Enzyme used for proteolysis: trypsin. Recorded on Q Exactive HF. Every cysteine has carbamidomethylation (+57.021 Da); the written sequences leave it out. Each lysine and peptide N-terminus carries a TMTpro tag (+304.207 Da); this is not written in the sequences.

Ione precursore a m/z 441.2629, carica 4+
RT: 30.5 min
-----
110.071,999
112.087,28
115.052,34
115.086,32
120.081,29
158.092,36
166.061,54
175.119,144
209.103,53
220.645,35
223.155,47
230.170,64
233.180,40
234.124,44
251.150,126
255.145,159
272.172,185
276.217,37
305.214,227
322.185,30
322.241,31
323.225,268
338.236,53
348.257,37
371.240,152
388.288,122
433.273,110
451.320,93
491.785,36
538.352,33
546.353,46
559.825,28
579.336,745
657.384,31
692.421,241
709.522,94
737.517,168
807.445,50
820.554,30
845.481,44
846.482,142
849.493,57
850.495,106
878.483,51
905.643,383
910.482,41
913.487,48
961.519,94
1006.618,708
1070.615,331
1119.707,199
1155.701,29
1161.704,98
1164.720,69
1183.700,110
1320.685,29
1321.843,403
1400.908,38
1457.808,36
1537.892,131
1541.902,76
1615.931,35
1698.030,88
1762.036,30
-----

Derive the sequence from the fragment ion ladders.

The neutral mass of the precursor (m/z 441.2629, 4+) is 1761.022 Da.

With water plus a proton (19.018) as the starting point, the y ladder from the C-terminus reads:
y1 175.119: +156.101 = R
y2 272.172: +97.053 = P
y3 371.240: +99.068 = V
y5 579.336: +208.096 = maybe A + H; order not shown
y6 692.421: +113.085 = L/I
y7 807.445: +115.024 = D
y8 878.483: +71.038 = A
The whole peptide (MH+) lies 883.55 above the last y ion, matching maybe K(+304.21) + M(+15.99), after taking off the terminal +304.21; order not shown

b-ion ladder, read starting at the N-terminus, from a single proton (1.007):
b1 737.517: +736.510 = K(+304.21) with the terminal +304.21
b ion 1070.615: +333.098 = maybe M(+15.99) + W; order not shown
b ion 1183.700: +113.085 = L/I

Between the cleavages of b 737.517 and y 878.483, by the precursor mass: 147.04 = M(+15.99)

That gives KM[+15.9949]ADL[gap 208.096]VPR; these steps do not settle the rest. L stands for leucine or isoleucine, which have the same mass.

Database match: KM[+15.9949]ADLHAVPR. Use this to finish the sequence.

208.096 Da is HA, whose residues add up to 208.096.
Its calculated mass is 1761.022 Da, and the precursor gives 1761.022.

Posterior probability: 99%
Fragment assignments:
ion	m/z
y1	175.119
y2	272.172
y3	371.240
y5	579.336
y6	692.421
y7	807.445
y8	878.483
b1	737.517
b4	1070.615
b5	1183.700
y1-NH3	158.092
y2-NH3	255.145
y9-CH4SO	961.519
b2-CH4SO	820.554
b4-CH4SO	1006.618
b5-CH4SO	1119.707
a1	709.522
a5	1155.701
parent	1762.036
HA internal	209.103
LH-CO internal	223.155
LH internal	251.150
LHA internal	322.185
immonium H	110.071
immonium R-NH3	112.087
whole tag	305.214